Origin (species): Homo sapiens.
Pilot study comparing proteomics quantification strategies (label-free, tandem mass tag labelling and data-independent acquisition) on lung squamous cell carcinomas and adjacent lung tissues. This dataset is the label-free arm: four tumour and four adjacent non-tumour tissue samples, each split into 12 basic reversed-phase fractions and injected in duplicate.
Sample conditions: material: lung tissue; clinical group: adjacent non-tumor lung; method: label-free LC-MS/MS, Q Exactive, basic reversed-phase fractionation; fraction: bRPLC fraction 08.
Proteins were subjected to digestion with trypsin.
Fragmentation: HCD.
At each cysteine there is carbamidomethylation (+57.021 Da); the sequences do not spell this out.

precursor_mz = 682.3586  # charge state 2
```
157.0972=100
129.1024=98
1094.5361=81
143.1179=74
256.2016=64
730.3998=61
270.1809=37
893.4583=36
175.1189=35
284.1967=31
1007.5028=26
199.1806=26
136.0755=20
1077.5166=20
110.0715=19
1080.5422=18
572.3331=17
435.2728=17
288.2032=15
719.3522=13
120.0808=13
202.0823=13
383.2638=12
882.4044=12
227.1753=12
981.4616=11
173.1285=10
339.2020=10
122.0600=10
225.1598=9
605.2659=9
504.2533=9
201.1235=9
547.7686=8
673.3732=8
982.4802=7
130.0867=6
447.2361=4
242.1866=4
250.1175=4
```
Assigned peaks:
110.0715	Imm-H
120.0808	Imm-F
129.1024	a1
136.0755	Imm-Y
157.0972	b1
173.1285	internal IS-CO
175.1189	y1
201.1235	internal IS
202.0823	internal SN
242.1866	a2
270.1809	b2
288.2032	y2
339.2020	b3-H2O
435.2728	y3
447.2361	y7²⁺
504.2533	y8²⁺
547.7686	y9²⁺
572.3331	y4
673.3732	y5
730.3998	y6
893.4583	y7
1007.5028	y8
1077.5166	y9-NH3
1094.5361	y9
First choice: (carb)-LISNYGTHFIR, probability 0.99
Calculated monoisotopic mass: 1362.7044 Da
Mass error: -1.3 ppm
Matched intensity: 68%
Bonds covered: 10 of 10
Organism: Homo sapiens
Observed mass: 1362.703 Da
Order not fixed by the main ion series: none